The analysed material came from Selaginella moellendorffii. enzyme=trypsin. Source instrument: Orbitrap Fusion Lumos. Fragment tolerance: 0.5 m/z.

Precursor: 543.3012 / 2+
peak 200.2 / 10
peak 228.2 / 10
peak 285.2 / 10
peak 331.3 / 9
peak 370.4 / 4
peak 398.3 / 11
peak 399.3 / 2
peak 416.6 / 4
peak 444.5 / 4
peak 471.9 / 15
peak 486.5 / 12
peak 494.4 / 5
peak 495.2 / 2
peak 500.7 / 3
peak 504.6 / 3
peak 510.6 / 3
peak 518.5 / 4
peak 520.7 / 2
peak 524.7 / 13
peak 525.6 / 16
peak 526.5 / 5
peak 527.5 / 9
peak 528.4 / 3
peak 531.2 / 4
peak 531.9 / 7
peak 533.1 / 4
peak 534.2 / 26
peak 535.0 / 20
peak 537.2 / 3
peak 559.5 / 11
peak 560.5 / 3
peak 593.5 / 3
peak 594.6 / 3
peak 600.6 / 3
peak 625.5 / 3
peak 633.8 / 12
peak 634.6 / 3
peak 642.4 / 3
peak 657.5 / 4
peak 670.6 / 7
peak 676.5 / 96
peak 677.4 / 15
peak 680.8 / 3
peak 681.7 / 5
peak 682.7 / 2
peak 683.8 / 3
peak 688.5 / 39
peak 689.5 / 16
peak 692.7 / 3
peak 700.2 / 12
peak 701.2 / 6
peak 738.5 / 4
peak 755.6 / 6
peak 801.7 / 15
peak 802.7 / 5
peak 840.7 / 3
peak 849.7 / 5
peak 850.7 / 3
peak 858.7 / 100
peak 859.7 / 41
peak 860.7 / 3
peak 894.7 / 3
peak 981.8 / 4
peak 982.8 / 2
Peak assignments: 331.3 y3 +GVR, 444.5 y4 +I, 559.5 y5 +D, 688.5 y6 +E, 801.7 y7 +L, 858.7 y8 +G, 486.5 y9++ +L, 228.2 b2 +NL, 285.2 b3 +G, 398.3 b4 +L, 527.5 b5 +E, 642.4 b6 +D, 755.6 b7 +I, 670.6 y6-H2O, 840.7 y8-H2O, 625.5 b6-NH3, 738.5 b7-NH3, 200.2 a2, 370.4 a4, 399.3 b4 isotope, 528.4 b5 isotope, 560.5 y5 isotope, 689.5 y6 isotope, 802.7 y7 isotope, 859.7 y8 isotope
Sequences that fit: {"NLGLEDIGVR": "firm, 99%"}
Mods: none | Elemental formula: C46H80N14O16 | Calculated mass: 1084.5877 Da | Error: +0.2 ppm | Cleavages seen: 7 of 9